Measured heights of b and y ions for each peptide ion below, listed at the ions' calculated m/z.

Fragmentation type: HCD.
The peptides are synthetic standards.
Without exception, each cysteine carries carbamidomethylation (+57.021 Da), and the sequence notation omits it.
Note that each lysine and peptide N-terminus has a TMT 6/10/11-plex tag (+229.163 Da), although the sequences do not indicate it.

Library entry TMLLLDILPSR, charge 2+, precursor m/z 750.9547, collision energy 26
175.12 | 9% <y1> / 331.22 | 10% <b1> / 359.20 | 13% <y3> / 462.26 | 10% <b2> / 472.29 | 6% <y4> /
575.34 | 13% <b3> / 585.37 | 100% <y5> / 688.43 | 14% <b4> / 700.40 | 9% <y6> / 801.51 | 9% <b5> /
813.48 | 11% <y7> / 916.54 | 93% <b6> / 926.57 | 9% <y8> / 1029.62 | 12% <b7> / 1039.65 | 6% <y9> /
1142.71 | 20% <b8> / 1170.69 | 12% <y10> / 1326.79 | 3% <b10>

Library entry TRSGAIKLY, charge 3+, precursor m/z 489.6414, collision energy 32
182.08 | 31% <y1> / 244.16 | 20% <b2²⁺> / 287.68 | 10% <b3²⁺> / 295.17 | 27% <y2> / 351.71 | 8% <b5²⁺> /
408.25 | 12% <b6²⁺> / 568.85 | 8% <y8²⁺> / 574.35 | 10% <b3> / 586.88 | 37% <b7²⁺> / 643.42 | 14% <b8²⁺> /
652.42 | 100% <y3> / 702.41 | 8% <b5> / 765.51 | 27% <y4> / 815.49 | 18% <b6> / 836.54 | 10% <y5> /
893.57 | 12% <y6> / 980.60 | 18% <y7>

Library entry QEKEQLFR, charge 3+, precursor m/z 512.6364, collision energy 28
120.08 | 32% <imm(F)> / 175.12 | 90% <y1> / 322.19 | 9% <y2> / 358.23 | 14% <b1> / 422.77 | 16% <b3²⁺> /
435.27 | 6% <y3> / 487.29 | 50% <b4²⁺> / 525.32 | 15% <y6²⁺> / 551.32 | 100% <b5²⁺> / 563.33 | 11% <y4> /
589.84 | 20% <y7²⁺> / 607.86 | 58% <b6²⁺> / 681.40 | 46% <b7²⁺> / 692.37 | 14% <y5>